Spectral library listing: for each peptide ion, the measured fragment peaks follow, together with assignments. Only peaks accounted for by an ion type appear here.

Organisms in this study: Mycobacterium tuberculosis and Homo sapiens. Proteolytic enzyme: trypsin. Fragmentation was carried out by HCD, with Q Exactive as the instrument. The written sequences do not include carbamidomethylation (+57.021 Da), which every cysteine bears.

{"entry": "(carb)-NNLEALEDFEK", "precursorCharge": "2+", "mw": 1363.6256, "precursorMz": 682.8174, "masses": [102.055,120.081,129.102,130.061,130.086,147.112,157.133,158.055,173.091,185.128,200.139,201.086,228.134,235.106,243.133,245.074,255.071,258.144,263.101,272.098,276.154,277.117,314.170,358.160,368.155,385.182,392.142,423.223,429.196,497.197,538.249,649.277,667.291,780.375,851.412,962.440,980.453,1093.541], "heights": [11,33,26,7,15,27,7,52,11,11,19,7,12,9,15,8,45,15,7,100,15,14,9,16,10,19,10,31,7,7,30,7,23,29,52,16,47,10], "annotation": ["imm E","imm F","y1-H2O","a1","y1-NH3","y1","internal-AL-CO","b1","internal-EA-CO","internal-AL","internal-NL-CO","internal-EA","internal-NL","internal-DF-CO","internal-LE","internal-ED","b2-NH3","y2-H2O","internal-DF","b2","y2","internal-FE","internal-LEA","internal-LED","b3-NH3","b3","internal-EDF","y3","internal-ALED","b4-NH3","y4","y5-H2O","y5","y6","y7","y8-H2O","y8","y9"]}
Reliability: 85%

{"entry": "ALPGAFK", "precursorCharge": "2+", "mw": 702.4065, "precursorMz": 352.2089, "masses": [120.080,129.102,130.086,147.112,157.133,185.128,226.117,260.148,294.180,373.185,422.236,519.290], "heights": [93,100,30,55,73,10,52,18,25,10,28,20], "annotation": ["imm F","y1-H2O","y1-NH3","y1","a2","b2","internal-PGA","y5²⁺","y2","internal-PGAF","y4","y5"]}
Reliability: 90%